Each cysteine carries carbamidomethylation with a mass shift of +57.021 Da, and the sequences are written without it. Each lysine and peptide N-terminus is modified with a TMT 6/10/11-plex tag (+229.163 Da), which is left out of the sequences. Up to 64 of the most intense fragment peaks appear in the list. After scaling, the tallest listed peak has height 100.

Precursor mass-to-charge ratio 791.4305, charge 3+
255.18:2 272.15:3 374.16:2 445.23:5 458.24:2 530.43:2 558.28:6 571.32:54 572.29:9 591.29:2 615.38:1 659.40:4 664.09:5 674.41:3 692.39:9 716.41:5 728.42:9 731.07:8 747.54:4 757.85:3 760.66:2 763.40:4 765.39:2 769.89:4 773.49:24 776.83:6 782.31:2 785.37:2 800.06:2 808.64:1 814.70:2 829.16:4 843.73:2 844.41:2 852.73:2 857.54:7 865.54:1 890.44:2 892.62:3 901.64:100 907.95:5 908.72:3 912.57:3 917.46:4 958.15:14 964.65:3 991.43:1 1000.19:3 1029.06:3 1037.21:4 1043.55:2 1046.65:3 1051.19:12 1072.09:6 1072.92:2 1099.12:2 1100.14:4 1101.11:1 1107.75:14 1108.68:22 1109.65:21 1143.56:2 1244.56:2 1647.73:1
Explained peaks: 272.15 y2 +PR, 458.24 y3 +W, 571.32 y4 +L, 917.46 y7 +CAD, 731.07 y10^2 +GKE, 829.16 y12^2 +PV, 857.54 y13^2 +G, 907.95 y14^2 +T, 964.65 y15^2 +I, 1000.19 y16^2 +A, 1043.55 y17^2 +S, 445.23 b3 +GSA, 558.28 b4 +I, 659.40 b5 +T, 716.41 b6 +G, 912.57 b8 +PV, 664.09 b10^2 +GK, 728.42 b11^2 +E, 844.41 b13^2 +CA, 901.64 b14^2 +D, 958.15 b15^2 +L, 1051.19 b16^2 +W, 255.18 y2-17, 892.62 b14-18^2, 572.29 y4 M+1
Plausible peptides:
1) GSAITGPVGKECADLWPR (secure)
Mods: only the fixed ones; Elemental formula: C99[13C]8H172N26[15N]2O30S; Calculated mass: 2371.2724 Da; Measured neutral mass: 2371.270 Da; Residues whose order the peaks leave open: P7-V8, G9-K10, C12-A13, P17-R18

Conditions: The sample was obtained from Saccharomyces cerevisiae. Conditions of this sample: run type: fraction series; method: TMT 2-plex, multinotch SPS-MS3, Orbitrap Fusion; fraction: super-fraction 8. Low-resolution MS/MS; allow 0.5 m/z on fragment masses.